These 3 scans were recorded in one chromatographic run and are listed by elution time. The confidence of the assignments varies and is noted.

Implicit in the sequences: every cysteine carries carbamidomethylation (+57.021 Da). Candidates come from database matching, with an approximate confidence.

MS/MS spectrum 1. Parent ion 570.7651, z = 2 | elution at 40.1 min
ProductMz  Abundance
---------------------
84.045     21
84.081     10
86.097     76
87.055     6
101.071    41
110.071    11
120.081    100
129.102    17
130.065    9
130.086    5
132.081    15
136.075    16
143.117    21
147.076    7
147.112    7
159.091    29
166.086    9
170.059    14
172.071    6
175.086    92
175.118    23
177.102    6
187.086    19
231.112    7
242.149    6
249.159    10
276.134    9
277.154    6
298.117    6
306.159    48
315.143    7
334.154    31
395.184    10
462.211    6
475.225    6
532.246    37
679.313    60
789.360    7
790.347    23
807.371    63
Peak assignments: {"E-H2O immonium": 84.045, "N immonium": 87.055, "Q immonium": 101.071, "F immonium": 120.081, "W immonium": 159.091, "int GN": 172.071, "y1": 175.118, "int QF": 276.134, "a2": 306.159, "int WQ": 315.143, "b2": 334.154, "y7-H2O^2+": 395.184, "b3": 462.211, "y4": 475.225, "y5": 532.246, "y6": 679.313, "y7-H2O": 789.360, "y7-NH3": 790.347, "y7": 807.371}
Candidate: FWQFGGNER
Confidence in the match: 99%
Matched intensity: 59%

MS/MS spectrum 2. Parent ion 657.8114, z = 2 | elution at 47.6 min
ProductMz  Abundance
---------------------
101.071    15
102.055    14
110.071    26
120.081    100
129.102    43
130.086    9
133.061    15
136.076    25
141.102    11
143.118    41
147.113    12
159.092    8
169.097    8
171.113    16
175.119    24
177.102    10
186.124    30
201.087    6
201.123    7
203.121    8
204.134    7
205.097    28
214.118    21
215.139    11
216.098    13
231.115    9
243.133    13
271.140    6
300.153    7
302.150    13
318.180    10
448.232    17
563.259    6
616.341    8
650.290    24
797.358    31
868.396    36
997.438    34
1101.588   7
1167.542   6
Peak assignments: {"E immonium": 102.055, "F immonium": 120.081, "int GI-CO": 143.118, "int GI": 171.113, "y1": 175.119, "a2": 177.102, "int EA": 201.087, "b2": 205.097, "int IE-CO": 215.139, "int IE": 243.133, "int GIE": 300.153, "b3": 318.180, "y3": 448.232, "y4": 563.259, "y5": 650.290, "y6": 797.358, "y7": 868.396, "y8": 997.438, "y10": 1167.542}
Candidate: FGIEAFSDCLR
Confidence in the match: 99%
Matched intensity: 59%

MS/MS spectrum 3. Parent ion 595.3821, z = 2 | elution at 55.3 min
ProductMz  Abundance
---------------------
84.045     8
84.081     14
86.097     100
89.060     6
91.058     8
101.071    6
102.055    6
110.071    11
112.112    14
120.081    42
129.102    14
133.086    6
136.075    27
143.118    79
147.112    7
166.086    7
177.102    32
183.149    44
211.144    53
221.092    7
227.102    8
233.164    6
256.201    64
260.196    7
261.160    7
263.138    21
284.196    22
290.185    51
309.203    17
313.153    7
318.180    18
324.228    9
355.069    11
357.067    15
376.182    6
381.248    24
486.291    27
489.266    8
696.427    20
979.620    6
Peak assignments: -
Candidate: no peptide assigned

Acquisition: Experimental condition: material: liver. The digestion used trypsin. For these spectra the fragmentation method was HCD.